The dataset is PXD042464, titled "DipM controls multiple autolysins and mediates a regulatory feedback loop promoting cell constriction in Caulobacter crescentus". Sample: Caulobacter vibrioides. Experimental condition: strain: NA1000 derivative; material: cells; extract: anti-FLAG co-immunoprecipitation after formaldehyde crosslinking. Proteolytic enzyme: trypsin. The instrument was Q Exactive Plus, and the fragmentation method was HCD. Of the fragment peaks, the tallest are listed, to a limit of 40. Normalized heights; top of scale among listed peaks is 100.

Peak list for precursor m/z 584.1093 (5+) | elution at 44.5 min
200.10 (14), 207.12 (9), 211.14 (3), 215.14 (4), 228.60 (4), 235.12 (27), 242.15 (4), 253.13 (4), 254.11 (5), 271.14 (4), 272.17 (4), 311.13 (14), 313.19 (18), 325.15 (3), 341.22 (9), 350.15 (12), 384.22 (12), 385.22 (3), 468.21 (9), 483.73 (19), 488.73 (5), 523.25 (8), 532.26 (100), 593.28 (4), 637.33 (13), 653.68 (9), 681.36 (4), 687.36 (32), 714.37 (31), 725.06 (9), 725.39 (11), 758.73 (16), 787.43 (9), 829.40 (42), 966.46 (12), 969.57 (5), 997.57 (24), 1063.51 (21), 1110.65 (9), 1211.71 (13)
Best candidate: ALQAAGMTITTIRDVTPIPHN[Deamidated]GC[Carbamidomethyl]RPPK
Confidence: 90%
Modified residues: deamidation on N21 and carbamidomethylation on C23
Calculated mass: 2915.5110 Da
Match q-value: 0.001
Species: Caulobacter vibrioides
Order not shown by the fragments: A1-Q3, A5-M7, T11-T16, P17-I18, G22-R24, P25-K27
Peak labels: 532.26: y9(2+) | 829.40: y7 | 687.36: y18(3+) | 714.37: y6 | 235.12: internal-PH | 1063.51: y9 | 483.73: y8(2+) | 313.19: b3 | 758.73: y20(3+) | 200.10: internal-QA | 637.33: y11(2+) | 966.46: y8 | 384.22: b4 | 350.15: internal-PHN[Deamidated] | 725.06: y19(3+) | 207.12: internal-PH-CO | 341.22: y3 | 653.68: y17(3+) | 242.15: internal-LQ | 271.14: internal-QAA | 215.14: internal-TI | 211.14: internal-PI | 385.22: internal-IRD